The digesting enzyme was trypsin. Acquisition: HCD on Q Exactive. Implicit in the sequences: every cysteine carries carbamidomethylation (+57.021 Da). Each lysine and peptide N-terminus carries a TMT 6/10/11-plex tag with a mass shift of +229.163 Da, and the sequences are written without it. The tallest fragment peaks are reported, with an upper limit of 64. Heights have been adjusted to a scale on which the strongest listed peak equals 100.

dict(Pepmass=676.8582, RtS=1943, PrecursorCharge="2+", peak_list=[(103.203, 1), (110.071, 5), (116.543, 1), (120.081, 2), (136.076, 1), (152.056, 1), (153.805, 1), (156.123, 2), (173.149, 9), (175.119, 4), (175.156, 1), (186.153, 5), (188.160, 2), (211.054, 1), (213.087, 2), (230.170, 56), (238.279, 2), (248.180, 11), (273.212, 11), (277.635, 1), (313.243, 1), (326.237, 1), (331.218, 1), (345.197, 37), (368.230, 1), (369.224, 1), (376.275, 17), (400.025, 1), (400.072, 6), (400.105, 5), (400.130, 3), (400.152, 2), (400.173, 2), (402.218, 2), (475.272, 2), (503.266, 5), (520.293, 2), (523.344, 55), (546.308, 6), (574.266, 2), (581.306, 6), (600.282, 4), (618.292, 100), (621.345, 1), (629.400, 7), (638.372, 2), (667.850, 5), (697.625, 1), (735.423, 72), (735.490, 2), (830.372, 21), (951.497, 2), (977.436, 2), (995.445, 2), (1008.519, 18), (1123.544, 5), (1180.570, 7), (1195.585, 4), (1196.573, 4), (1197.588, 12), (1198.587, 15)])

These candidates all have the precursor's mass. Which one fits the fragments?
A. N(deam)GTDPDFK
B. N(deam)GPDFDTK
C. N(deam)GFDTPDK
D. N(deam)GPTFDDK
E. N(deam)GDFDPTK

A. How many b and y ions does each candidate match? 12 for A, 6 for B, 6 for C, 6 for D and 6 for E.

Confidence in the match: near certain
Assignments: 618.29 [b(4)], 735.42 [y(4)], 230.17 [whole tag], 523.34 [y(2)], 345.20 [b(1)], 830.37 [b(6)], 1008.52 [y(7)], 376.28 [y(1)], 667.85 [p-H2O++], 503.27 [b(3)], 600.28 [b(4)-H2O], 120.08 [Imm-F], 402.22 [b(2)], 475.27 [a(3)], 977.44 [b(7)], 213.09 [int DP], 638.37 [y(3)], 951.50 [y(6)], 621.35 [y(3)-NH3]